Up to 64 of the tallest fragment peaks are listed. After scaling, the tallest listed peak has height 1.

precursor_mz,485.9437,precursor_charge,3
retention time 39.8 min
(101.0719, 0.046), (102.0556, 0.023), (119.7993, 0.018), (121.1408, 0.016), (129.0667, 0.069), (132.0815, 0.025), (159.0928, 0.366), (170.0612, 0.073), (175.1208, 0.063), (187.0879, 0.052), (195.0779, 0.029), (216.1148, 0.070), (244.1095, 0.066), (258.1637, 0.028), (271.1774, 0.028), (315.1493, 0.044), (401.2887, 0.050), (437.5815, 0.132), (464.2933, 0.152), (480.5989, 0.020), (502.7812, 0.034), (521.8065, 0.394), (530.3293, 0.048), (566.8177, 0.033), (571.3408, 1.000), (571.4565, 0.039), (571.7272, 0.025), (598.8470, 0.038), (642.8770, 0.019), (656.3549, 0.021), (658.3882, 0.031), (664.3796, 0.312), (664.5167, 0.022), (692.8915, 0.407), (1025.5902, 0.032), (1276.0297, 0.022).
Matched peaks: 175.12 -> y1, 401.29 -> y3, 530.33 -> y4, 658.39 -> y5, 464.29 -> y7(2+), 521.81 -> y8(2+), 571.34 -> y9(2+), 664.38 -> y10(2+), 692.89 -> y11(2+), 129.07 -> b2, 315.15 -> b3, 271.18 -> y2-17, 101.07 -> a2, 216.11 -> internal GW-28, 244.11 -> internal GW, 102.06 -> Imm-E, 159.09 -> Imm-W
Rank 1: AGWVDRIQEILR
Match confidence: high
PTMs: none
Molecular formula: C65H106N20O18
Calculated monoisotopic mass: 1454.7994 Da
Precursor error: +6.8 ppm
Bond coverage: 9 of 11
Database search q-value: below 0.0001

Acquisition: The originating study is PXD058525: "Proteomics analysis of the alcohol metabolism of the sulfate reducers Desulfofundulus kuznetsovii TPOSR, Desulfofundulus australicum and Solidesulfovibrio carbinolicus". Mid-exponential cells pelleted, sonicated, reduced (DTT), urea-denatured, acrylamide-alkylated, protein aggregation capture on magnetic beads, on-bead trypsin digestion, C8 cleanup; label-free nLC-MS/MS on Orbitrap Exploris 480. Proteins were subjected to digestion with trypsin. Acquired on Orbitrap Exploris 480 with HCD.